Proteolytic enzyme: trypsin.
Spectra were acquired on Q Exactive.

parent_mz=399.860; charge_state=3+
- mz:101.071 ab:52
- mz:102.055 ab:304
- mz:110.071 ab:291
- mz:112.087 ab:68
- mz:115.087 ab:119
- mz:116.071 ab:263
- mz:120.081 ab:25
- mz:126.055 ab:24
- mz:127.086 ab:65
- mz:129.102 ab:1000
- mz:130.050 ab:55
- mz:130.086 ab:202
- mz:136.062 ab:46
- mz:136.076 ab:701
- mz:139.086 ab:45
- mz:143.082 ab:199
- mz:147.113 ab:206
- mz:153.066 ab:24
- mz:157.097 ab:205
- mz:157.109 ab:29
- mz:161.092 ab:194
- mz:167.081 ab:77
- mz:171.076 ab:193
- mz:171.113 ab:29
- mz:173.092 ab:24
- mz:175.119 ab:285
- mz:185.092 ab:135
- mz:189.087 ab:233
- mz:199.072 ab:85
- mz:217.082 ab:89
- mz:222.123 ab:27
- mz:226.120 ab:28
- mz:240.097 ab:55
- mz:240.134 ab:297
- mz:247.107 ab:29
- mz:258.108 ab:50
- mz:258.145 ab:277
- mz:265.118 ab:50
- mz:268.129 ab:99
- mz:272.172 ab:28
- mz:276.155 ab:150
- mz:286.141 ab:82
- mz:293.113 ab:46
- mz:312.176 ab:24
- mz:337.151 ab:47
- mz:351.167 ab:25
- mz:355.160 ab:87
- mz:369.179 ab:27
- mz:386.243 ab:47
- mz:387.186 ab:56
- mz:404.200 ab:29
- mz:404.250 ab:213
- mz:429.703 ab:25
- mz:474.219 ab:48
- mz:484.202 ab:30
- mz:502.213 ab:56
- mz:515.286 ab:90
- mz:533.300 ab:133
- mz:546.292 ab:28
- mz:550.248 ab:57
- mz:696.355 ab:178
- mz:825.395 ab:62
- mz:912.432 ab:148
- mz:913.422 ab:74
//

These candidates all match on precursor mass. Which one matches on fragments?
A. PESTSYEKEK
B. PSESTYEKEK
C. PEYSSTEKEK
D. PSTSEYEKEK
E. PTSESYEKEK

D - PSTSEYEKEK.

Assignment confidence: very high, 99%
Labelled peaks:
102.055	imm E
129.102	y1-H2O
130.086	y1-NH3
136.076	imm Y
147.113	y1
157.097	a2
161.092	int(ST-CO)
167.081	b2-H2O
171.076	int(ST-H2O)
185.092	b2
189.087	int(ST)
199.072	int(SE-H2O)
217.082	int(SE)
258.145	a3
265.118	int(EY-CO)
268.129	b3-H2O
276.155	y2
286.141	b3
293.113	int(EY)
355.160	b4-H2O
369.179	int(EKE-H2O)
386.243	y3-H2O
387.186	int(EKE)
404.200	y6-H2O++
404.250	y3
474.219	a5
484.202	b5-H2O
502.213	b5
515.286	y4-H2O
533.300	y4
550.248	int(EYEK)
696.355	y5
825.395	y6
912.432	y7